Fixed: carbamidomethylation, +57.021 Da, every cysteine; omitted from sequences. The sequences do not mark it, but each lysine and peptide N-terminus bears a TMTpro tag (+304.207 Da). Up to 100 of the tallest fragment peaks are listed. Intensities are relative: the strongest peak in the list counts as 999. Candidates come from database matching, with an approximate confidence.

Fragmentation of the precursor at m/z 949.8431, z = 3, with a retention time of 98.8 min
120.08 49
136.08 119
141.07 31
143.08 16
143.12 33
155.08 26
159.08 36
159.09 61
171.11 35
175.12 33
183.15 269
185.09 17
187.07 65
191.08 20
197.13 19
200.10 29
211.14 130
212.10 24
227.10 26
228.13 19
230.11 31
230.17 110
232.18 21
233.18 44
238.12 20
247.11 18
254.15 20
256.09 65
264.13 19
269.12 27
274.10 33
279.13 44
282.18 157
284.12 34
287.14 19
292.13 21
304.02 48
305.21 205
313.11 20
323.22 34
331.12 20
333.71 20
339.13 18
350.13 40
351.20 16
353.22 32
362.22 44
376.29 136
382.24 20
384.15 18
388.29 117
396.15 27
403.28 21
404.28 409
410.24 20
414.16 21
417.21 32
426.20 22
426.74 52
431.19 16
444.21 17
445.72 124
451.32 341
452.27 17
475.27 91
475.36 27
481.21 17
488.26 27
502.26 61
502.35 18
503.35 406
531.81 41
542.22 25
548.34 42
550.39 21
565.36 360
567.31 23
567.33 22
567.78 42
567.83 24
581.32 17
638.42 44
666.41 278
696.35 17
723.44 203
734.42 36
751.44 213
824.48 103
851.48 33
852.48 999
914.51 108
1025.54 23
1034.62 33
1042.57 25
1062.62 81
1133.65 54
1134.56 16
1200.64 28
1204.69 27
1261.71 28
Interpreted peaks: 451.32 y1 +K, 565.36 y2 +N, 751.44 y3 +W, 914.51 y4 +Y, 1042.57 y5 +Q, 1200.64 y7 +GT, 404.28 b1 +V, 503.35 b2 +V, 666.41 b3 +Y, 723.44 b4 +G, 852.48 b5 +E, 1062.62 b7 +PI, 1133.65 b8 +A, 1204.69 b9 +A, 1261.71 b10 +G, 548.34 y2-NH3, 734.42 y3-NH3, 1025.54 y5-NH3, 376.29 a1, 475.36 a2, 638.42 a3, 824.48 a5, 1034.62 a7, 141.07 int(GT-H2O), 143.08 int(AA), 143.12 int(GL-CO), 159.08 int(GT), 171.11 int(GL), 183.15 int(PI-CO), 187.07 int(GE), 200.10 int(AAG), 211.14 int(PI), 212.10 int(TQ-H2O), 227.10 int(EP), 228.13 int(GLG), 230.11 int(TQ), 256.09 int(GTD-H2O), 264.13 int(QY-CO), 269.12 int(GTQ-H2O), 274.10 int(GTD), 282.18 int(PIA), 284.12 int(GEP), 287.14 int(GTQ), 292.13 int(QY), 331.12 int(GTDG), 350.13 int(YGE), 353.22 int(PIAA), 410.24 int(PIAAG), 136.08 imm Y, 159.09 imm W, 305.21 intact tag
Top hit: VVYGEPIAAGLGTDGTQYWNK
How sure: 0.99
Monoisotopic mass: 2846.5100 Da; Explained intensity: 77%; Bonds covered: 15 of 20; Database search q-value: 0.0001; Neutral mass: 2846.507 Da

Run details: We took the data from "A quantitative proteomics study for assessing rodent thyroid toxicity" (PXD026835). The material is from Rattus norvegicus. Recorded for this sample: strain: Wistar (RjHan:WI), male; material: liver; fraction: 2. For digestion, trypsin was used. Spectra from Q Exactive HF, fragmentation method HCD.